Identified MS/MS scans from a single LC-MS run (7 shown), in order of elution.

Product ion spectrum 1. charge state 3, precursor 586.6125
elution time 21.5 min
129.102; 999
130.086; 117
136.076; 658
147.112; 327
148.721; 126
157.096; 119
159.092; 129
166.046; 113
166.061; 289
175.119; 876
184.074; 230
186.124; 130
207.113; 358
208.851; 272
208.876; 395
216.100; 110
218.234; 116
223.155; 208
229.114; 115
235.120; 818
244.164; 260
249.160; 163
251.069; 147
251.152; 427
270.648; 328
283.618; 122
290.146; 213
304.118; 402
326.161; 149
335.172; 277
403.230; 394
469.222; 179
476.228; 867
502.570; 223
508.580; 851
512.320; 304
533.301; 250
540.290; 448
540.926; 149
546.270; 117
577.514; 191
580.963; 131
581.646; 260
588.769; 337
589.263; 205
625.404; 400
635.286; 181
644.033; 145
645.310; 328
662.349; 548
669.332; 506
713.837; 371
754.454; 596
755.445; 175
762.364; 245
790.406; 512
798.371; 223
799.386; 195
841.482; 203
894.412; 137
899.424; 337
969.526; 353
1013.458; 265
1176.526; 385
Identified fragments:
- y1 +R, 175.119
- y2 +D, 290.146
- y3 +I, 403.230
- y4 +H, 540.290
- y4++, 270.648
- y5 +E, 669.332
- y5++, 335.172
- y6 +E, 798.371
- y7 +T, 899.424
- y8 +N, 1013.458
- y9 +Y, 1176.526
- y9++, 588.769
- y10++ +I, 645.310
- y11++ +H, 713.837
- y11+++, 476.228
- y12++ +P, 762.364
- y12+++, 508.580
- b4, 469.222
- y5-H2O++, 326.161
- a2, 207.113
- imm. Y, 136.076
Best hit: FSPHIYNTEEHIDR, probability 99%
Intensity explained: 43%; Backbone bonds with an ion: 12 of 13; Neutral mass: 1756.816 Da; Order not shown by the fragments: F1-S2

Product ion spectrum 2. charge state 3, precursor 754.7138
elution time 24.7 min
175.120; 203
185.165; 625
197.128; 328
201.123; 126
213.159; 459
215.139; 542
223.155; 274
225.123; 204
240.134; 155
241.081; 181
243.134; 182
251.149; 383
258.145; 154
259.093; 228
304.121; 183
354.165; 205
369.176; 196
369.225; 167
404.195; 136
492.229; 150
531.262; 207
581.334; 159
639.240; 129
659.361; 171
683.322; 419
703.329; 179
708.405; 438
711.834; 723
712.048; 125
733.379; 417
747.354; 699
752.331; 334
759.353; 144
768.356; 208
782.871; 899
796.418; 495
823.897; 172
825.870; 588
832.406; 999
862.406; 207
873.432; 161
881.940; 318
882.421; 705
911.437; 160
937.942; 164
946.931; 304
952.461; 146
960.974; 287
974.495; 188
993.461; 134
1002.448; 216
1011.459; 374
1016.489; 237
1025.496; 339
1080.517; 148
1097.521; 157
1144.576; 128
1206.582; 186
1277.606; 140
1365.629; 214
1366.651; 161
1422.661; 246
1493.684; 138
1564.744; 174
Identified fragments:
- y1 +R, 175.120
- y4 +NNQ, 531.262
- y5 +K, 659.361
- y6 +H, 796.418
- y7 +D, 911.437
- y8 +W, 1097.521
- y11 +PGN, 1365.629
- y11++, 683.322
- y12 +G, 1422.661
- y12++, 711.834
- y13++ +A, 747.354
- y14 +A, 1564.744
- y14++, 782.871
- y15++ +V, 832.406
- y16++ +V, 881.940
- y18++ +GT, 960.974
- y19++ +E, 1025.496
- b2 +VL, 213.159
- y15-NH3++, 823.897
- y16-NH3++, 873.432
- y18-NH3++, 952.461
- y19-H2O++, 1016.489
- b6-H2O, 581.334
- a2, 185.165
- int(TV), 201.123
- int(LE-CO), 215.139
- int(LE-H2O), 225.123
- int(GTV-H2O), 240.134
- int(LE), 243.134
- int(GTV), 258.145
Best hit: VLEGTVVAAGPGNWDHKNNQR, probability 99%
Intensity explained: 55%; Backbone bonds with an ion: 14 of 20; Neutral mass: 2261.120 Da; Order not shown by the fragments: V1-L2, G4-T5, P11-N13, N18-Q20

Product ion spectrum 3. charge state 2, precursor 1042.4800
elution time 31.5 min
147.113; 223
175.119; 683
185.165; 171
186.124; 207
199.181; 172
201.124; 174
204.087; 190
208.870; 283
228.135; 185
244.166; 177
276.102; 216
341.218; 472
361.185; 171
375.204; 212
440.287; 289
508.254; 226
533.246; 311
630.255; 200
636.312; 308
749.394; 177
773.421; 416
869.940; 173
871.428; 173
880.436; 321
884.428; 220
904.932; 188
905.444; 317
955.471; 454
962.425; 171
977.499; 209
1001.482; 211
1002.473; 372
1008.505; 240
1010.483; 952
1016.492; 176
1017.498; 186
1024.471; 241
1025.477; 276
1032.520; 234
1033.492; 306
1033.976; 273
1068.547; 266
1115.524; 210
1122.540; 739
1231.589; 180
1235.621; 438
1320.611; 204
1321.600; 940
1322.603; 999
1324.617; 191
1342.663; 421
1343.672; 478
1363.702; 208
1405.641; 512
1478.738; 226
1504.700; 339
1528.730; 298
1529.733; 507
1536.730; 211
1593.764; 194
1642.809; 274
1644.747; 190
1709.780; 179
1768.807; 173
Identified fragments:
- y1 +R, 175.119
- y3 +AD, 361.185
- y4 +F, 508.254
- y5 +Q, 636.312
- y6 +I, 749.394
- y7 +M, 880.436
- y8 +Q, 1008.505
- y9 +N, 1122.540
- y10 +I, 1235.621
- y11 +K, 1363.702
- y12 +D, 1478.738
- y13 +D, 1593.764
- y15++ +TN, 904.932
- b2 +M(+15.99)Q, 276.102
- b8, 962.425
- parent-CH4SO++, 1010.483
- parent-H2O++, 1033.492
- parent-NH3++, 1033.976
Best hit: M(+15.99)QTNDDKINQMIQFADR, probability 99%
Intensity explained: 31%; Backbone bonds with an ion: 13 of 16; Neutral mass: 2082.945 Da; Order not shown by the fragments: M1-Q2, T3-N4, A15-D16

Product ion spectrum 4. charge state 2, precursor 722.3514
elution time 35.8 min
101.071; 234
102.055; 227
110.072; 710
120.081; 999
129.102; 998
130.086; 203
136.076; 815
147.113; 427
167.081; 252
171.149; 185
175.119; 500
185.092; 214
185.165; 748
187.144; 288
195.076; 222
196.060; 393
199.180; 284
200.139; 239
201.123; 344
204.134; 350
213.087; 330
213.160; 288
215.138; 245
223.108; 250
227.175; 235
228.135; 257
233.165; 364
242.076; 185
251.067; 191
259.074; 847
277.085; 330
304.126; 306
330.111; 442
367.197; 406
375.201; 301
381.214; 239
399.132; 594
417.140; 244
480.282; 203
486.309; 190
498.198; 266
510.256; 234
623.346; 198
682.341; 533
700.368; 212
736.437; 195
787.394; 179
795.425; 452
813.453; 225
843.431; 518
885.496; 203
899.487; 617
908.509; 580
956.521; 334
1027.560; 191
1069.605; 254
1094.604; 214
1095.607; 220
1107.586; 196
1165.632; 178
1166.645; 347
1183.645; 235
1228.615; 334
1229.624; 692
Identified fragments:
- y1 +K, 147.113
- y3 +YA, 381.214
- y4 +E, 510.256
- y5 +I, 623.346
- y6 +L, 736.437
- y7 +Y, 899.487
- y9 +GI, 1069.605
- y1-H2O, 129.102
- y1-NH3, 130.086
- y2-H2O, 200.139
- y2-NH3, 201.123
- b3-H2O, 242.076
- imm. E, 102.055
- imm. Y, 136.076
Best hit: GSDDGIYLIEYAK, probability 99%
Intensity explained: 23%; Backbone bonds with an ion: 7 of 12; Neutral mass: 1442.688 Da; Order not shown by the fragments: G1-D4, G5-I6, Y11-A12

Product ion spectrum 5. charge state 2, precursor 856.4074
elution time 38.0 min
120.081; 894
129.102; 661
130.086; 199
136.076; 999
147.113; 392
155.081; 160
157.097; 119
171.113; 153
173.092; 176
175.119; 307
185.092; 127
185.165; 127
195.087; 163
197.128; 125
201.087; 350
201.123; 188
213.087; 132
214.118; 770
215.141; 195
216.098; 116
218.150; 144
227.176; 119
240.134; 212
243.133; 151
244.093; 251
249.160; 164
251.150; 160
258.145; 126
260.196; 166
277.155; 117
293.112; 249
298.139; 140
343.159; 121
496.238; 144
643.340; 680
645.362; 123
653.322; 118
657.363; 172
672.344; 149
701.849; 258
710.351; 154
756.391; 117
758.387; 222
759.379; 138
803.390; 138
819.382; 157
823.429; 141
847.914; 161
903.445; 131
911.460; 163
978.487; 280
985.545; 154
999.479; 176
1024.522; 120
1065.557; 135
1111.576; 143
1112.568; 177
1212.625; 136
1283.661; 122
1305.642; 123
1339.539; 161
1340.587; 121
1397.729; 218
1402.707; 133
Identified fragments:
- y1 +K, 147.113
- y2 +L, 260.196
- y12, 1402.707
- y12++, 701.849
- y13++ +D, 759.379
- b2 +HG, 195.087
- b12, 1339.539
- y1-H2O, 129.102
- y1-NH3, 130.086
- y11-H2O, 1283.661
- imm. Y, 136.076
Best hit: HGDTYASDYLTDILK, probability 90%
Intensity explained: 25%; Backbone bonds with an ion: 5 of 14; Neutral mass: 1710.800 Da; Order not shown by the fragments: H1-G2, T4-D12

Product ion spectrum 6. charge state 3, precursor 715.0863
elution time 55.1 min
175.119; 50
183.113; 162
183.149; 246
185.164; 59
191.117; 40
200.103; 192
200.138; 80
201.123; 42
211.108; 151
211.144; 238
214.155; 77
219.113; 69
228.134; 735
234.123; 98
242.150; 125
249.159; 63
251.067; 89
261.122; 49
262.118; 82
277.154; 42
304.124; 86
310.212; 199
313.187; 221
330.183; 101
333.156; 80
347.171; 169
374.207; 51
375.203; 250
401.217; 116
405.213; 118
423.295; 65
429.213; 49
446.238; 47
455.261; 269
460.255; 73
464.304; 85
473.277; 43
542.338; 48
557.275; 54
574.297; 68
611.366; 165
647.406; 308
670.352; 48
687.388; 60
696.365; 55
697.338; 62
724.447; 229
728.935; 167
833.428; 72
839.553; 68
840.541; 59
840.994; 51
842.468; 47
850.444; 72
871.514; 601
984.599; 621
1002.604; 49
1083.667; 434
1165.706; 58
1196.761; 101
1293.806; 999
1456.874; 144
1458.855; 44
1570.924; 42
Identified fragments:
- y4, 455.261
- y5 +R, 611.366
- y6 +L, 724.447
- y7 +F, 871.514
- y8 +I, 984.599
- y9 +V, 1083.667
- y9++, 542.338
- y10 +I, 1196.761
- y11 +P, 1293.806
- y11++, 647.406
- y12 +Y, 1456.874
- y12++, 728.935
- b2 +LN, 228.134
- b3 +F, 375.203
- b4 +A, 446.238
- b5 +Q, 574.297
- b6 +L, 687.388
- b7 +Y, 850.444
- y14-NH3++, 840.994
- b2-NH3, 211.108
- b4-NH3, 429.213
- b5-NH3, 557.275
- b6-NH3, 670.352
- a2, 200.138
- int(PI-CO), 183.149
- int(FA-CO), 191.117
- int(AQ), 200.103
- int(PI), 211.144
- int(QL-CO), 214.155
- int(FA), 219.113
- int(NF-CO), 234.123
- int(QL), 242.150
- int(LY-CO), 249.159
- int(YP), 261.122
- int(NF), 262.118
- int(LY), 277.154
- int(PIV), 310.212
- int(AQL), 313.187
- int(NFA), 333.156
- int(FAQ), 347.171
- int(LYP), 374.207
- int(QLY), 405.213
- int(PIVI), 423.295
- int(FAQL), 460.255
- int(YPIV), 473.277
Best hit: LNFAQLYPIVIFLRPPNK, probability 99%
Intensity explained: 86%; Backbone bonds with an ion: 13 of 17; Neutral mass: 2142.237 Da; Order not shown by the fragments: L1-N2, P15-K18

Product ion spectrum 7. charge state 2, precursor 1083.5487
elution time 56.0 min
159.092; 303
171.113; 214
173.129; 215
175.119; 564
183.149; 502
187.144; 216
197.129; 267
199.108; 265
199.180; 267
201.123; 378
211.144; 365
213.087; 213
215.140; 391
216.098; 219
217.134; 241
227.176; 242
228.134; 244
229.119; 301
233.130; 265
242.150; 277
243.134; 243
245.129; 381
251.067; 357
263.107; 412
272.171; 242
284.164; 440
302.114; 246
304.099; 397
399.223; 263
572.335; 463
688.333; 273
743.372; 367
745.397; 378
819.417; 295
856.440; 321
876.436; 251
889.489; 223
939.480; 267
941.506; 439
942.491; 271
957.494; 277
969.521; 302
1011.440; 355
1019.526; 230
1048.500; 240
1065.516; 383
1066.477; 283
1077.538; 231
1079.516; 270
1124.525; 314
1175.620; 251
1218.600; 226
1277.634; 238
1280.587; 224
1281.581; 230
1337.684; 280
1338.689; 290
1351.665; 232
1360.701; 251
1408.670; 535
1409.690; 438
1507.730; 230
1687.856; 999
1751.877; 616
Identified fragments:
- y1 +R, 175.119
- y9, 1011.440
- y10 +L, 1124.525
- y13 +GNL, 1408.670
- y14 +V, 1507.730
- y16 +PF, 1751.877
- y16++, 876.436
- b2 +LT, 215.140
- b2-H2O, 197.129
- b3-H2O, 284.164
- a2, 187.144
- int(TSLP), 399.223
Best hit: LTSLPFVGNLLSFDDGDSLR, probability 90%
Intensity explained: 22%; Backbone bonds with an ion: 7 of 19; Neutral mass: 2165.083 Da; Order not shown by the fragments: L1-T2, S3-L4, P5-F6, G8-L10, S12-L19

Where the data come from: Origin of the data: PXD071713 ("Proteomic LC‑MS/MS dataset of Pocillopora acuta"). Species sampled: Pocillopora acuta. The study asks which coral proteins change at the onset of metamorphosis, from swimming planula to the metamorphosis-committed settler (stage 4). Pools of larvae from distinct brooding Pocillopora acuta parent colonies were sampled at both stages to consider maternal carry-over effects. The sample: material: whole larvae (pool of 10); time: stage 4 settler. Protein digestion was performed with trypsin. The instrument in this experiment was Q Exactive HF; ions were fragmented by HCD.